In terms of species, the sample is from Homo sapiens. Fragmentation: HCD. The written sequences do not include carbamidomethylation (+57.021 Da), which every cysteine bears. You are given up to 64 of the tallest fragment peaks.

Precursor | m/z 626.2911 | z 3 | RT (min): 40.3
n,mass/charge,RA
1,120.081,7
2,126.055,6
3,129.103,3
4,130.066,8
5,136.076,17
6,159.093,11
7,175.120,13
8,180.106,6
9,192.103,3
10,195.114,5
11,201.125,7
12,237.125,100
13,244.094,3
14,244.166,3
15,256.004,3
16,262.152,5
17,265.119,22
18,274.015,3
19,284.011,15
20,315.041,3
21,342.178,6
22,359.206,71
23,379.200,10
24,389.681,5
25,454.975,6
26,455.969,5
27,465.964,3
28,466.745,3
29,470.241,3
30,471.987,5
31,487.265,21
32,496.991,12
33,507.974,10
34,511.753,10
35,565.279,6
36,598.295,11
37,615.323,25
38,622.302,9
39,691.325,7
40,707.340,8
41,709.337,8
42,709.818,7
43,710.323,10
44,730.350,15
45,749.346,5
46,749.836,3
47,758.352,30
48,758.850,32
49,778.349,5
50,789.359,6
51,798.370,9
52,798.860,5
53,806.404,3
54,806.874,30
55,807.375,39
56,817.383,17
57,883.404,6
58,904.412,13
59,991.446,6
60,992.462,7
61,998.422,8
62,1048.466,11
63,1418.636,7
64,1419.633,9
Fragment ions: [(175.120, "y(1) +R"), (262.152, "y(2) +S"), (359.206, "y(3) +P"), (180.106, "y(3)++"), (487.265, "y(4) +Q"), (615.323, "y(5) +Q"), (730.350, "y(6) +D"), (817.383, "y(7) +S"), (904.412, "y(8) +S"), (991.446, "y(9) +S"), (1048.466, "y(10) +G"), (1418.636, "y(13) +PSW"), (709.818, "y(13)++"), (758.352, "y(14)++ +P"), (806.874, "y(15)++ +P"), (265.119, "b(2) +TY"), (342.178, "y(3)-NH3"), (470.241, "y(4)-NH3"), (598.295, "y(5)-NH3"), (749.346, "y(14)-H2O++"), (749.836, "y(14)-NH3++"), (237.125, "a(2)"), (195.114, "internal-PP"), (244.094, "internal-DQ"), (379.200, "internal-PPPS"), (565.279, "internal-PPPSW"), (622.302, "internal-PPPSWG"), (136.076, "imm Y"), (159.093, "imm W"), (710.323, "y(13)++ 13C"), (758.850, "y(14)++ 13C"), (807.375, "y(15)++ 13C"), (1419.633, "y(13) 13C")]
Potential peptides:
#1 TYPPPSWGSSSDQQPSR (confident, 99%)
Mods: none
Molecular formula: C81H117N23O29
Theoretical neutral mass: 1875.8388 Da
Mass error: +6.8 ppm
Explained intensity: 75%
Cleavages seen: 13 of 16
Source protein: Serine/threonine-protein kinase PAK 5 (PAK5, Q9P286)
Residues the ladder does not order: T1-Y2, P5-W7